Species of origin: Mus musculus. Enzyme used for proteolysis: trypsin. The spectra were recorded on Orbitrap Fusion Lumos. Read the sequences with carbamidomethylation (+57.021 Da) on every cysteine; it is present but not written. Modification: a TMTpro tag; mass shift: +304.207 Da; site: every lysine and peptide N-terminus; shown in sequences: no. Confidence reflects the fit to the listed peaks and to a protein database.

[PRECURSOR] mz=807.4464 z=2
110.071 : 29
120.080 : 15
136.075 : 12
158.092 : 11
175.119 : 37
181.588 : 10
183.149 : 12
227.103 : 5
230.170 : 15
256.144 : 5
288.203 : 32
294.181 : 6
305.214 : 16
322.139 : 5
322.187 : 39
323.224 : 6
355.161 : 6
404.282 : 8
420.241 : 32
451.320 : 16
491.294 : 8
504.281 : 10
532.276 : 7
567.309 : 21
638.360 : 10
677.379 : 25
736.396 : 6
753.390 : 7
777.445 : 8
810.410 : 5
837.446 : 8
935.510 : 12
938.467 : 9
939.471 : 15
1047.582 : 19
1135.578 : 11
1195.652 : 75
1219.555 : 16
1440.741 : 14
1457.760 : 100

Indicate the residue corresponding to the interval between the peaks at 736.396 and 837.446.
Gap 101.050: threonine (T), residue mass 101.048.

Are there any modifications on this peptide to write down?
No modification to report.

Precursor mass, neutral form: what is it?
A neutral mass of 1612.878 Da follows from (m/z − 1.00728) × 2.

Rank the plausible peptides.
DFPLTGYVELR
Est. probability: 99%
Also possible: nothing close

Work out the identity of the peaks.
175.12 y1, 420.24 b1, 288.20 y2, 567.31 b2, 1047.58 y9, 305.21 cleaved tag, 120.08 imm F, 136.08 imm Y, 935.51 b6, 158.09 y1-NH3, 777.45 b4, 837.45 y7, 532.28 internal PLTGY, 736.40 y6, 322.14 internal TGY

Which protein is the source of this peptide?
NADH dehydrogenase [ubiquinone] iron-sulfur protein 3, mitochondrial (Ndufs3, Q9DCT2), residues 200 to 210.